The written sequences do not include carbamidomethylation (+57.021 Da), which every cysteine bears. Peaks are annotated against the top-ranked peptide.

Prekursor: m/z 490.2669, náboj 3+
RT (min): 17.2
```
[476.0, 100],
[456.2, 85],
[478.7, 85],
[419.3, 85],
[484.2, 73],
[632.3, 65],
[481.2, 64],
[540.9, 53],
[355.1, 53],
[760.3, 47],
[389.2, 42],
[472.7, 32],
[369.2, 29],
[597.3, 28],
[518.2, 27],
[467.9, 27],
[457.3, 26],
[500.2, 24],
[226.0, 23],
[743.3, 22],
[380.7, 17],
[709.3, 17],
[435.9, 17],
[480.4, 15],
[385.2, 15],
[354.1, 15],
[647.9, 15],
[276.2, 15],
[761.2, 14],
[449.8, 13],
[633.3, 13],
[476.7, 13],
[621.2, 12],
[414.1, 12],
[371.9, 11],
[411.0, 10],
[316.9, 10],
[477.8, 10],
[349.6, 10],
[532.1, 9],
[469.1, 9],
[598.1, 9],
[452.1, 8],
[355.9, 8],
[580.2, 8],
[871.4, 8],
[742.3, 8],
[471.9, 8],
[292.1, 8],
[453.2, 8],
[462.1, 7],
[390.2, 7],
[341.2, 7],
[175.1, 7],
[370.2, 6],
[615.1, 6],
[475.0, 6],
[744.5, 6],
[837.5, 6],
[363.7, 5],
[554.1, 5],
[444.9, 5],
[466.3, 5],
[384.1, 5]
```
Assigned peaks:
| m/z | ion |
|---|---|
| 175.1 | y1 |
| 276.2 | y2 |
| 389.2 | y3 |
| 518.2 | y4 |
| 632.3 | y5 |
| 760.3 | y6 |
| 380.7 | y6++ |
| 444.9 | y7++ |
| 452.1 | y11+++ |
| 385.2 | b3 |
| 709.3 | b6 |
| 355.1 | b6++ |
| 837.5 | b7 |
| 419.3 | b7++ |
| 476.0 | b8++ |
| 540.9 | b9++ |
| 597.3 | b10++ |
| 647.9 | b11++ |
| 500.2 | y4-H2O |
| 615.1 | y5-NH3 |
| 742.3 | y6-H2O |
| 743.3 | y6-NH3 |
| 871.4 | y7-NH3 |
| 466.3 | b4-H2O |
| 456.2 | a4 |
| 390.2 | y3 iso1 |
| 633.3 | y5 iso1 |
| 761.2 | y6 iso1 |
Possible peptides:
1. DRLVPQQNELTR, 99%
Mods: none; Error: -0.4 ppm; Intensity explained: 56%; Residues whose order the peaks leave open: R2-L3, V4-P5

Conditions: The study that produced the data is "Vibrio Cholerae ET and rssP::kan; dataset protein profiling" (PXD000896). Taxonomy: Vibrio cholerae. Sample conditions: strain: N16961 (El Tor O1); material: culture supernatant; genotype: wild type; medium: LB broth; fraction: gel segment 10. The digesting enzyme was trypsin. The instrument in this experiment was LTQ Orbitrap Velos. Expect fragment mass errors of up to 0.5 m/z.